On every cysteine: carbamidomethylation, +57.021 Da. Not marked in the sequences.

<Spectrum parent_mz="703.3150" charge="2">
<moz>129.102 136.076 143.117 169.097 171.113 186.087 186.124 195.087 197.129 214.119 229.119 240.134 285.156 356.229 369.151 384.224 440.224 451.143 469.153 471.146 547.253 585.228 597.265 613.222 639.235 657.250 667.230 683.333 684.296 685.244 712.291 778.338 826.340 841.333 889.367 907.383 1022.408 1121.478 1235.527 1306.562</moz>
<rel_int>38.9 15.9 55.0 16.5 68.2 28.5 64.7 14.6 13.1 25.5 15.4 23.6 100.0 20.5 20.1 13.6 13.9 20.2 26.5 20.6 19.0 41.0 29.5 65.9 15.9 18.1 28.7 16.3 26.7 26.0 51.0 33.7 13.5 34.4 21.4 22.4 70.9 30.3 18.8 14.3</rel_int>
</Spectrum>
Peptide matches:
1) VANVDESSGHVEY - confident, 99%
Modifications: none
Chemical formula: C59H88N16O24
Error: -0.2 ppm
Share of listed intensity explained: 43%
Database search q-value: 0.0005
Protein: G-patch domain-containing protein (CELE_Y55D9A.2, Q95Q15)
Location: 163-175
Taxon: Caenorhabditis elegans
Fragment matches:
136.076: imm(Y)
143.117: a(2)
171.113: b(2)
285.156: b(3)
356.229: a(4)
369.151: SSGH internal
384.224: b(4)
547.253: y(4)
778.338: y(7)
889.367: y(8)-H2O
907.383: y(8)
1022.408: y(9)
1121.478: y(10)
1235.527: y(11)
1306.562: y(12)

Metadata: The sample comes from Caenorhabditis elegans. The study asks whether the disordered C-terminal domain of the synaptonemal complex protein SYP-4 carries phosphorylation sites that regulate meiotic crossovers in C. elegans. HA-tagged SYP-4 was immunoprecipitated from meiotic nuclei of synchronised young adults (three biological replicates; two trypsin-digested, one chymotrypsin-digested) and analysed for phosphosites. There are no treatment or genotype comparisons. Recorded for this sample: strain: syp-4::ha(ie29); gfp::cosa-1(meIs8); genotype: HA-tagged SYP-4, GFP-tagged COSA-1; material: meiotic nuclei from germline; time: young adult (48 hours after L1); medium: peptone-enriched nematode growth medium with E. coli OP50; treatment: bait: anti-HA antibody (SYP-4::HA); extract: anti-HA immunoprecipitation, in-gel digestion. The digest was prepared with chymotrypsin.